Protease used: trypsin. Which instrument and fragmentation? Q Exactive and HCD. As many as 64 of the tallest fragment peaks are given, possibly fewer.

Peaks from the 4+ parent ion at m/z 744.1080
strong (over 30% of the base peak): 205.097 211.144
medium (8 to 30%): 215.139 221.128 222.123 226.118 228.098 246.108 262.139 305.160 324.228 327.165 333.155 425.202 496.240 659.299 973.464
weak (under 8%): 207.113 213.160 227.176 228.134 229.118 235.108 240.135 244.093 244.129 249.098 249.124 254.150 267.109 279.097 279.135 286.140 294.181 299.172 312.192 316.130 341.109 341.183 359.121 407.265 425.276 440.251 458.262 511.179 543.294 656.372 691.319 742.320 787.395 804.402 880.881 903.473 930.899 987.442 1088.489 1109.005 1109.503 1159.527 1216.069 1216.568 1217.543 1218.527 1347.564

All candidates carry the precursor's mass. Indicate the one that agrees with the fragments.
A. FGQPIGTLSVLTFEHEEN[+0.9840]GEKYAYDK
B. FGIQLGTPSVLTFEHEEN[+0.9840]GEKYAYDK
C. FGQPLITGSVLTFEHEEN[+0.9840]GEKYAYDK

Candidate C, FGQPLITGSVLTFEHEEN[+0.9840]GEKYAYDK. b and y ions matched: 15 for A, 12 for B and 18 for C.

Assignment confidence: firm
Peak assignments: b2 205.097 | int(TGS-H2O) 228.098 | y2-H2O 244.129 | int(TGS) 246.108 | y2 262.139 | a3 305.160 | b3-NH3 316.130 | int(PLI) 324.228 | b3 333.155 | y3 425.202 | int(PLIT) 425.276 | y4 496.240 | int(HEEN[+0.9840]) 511.179 | b5 543.294 | b6 656.372 | y5 659.299 | y12^2 742.320 | y6 787.395 | y15^2 930.899 | y8 973.464 | y16^2 987.442 | y9 1088.489 | y19^2 1109.005 | y19^2 M+1 1109.503 | y20^2 1159.527 | y21^2 1216.069 | y21^2 M+1 1216.568 | y10 1217.543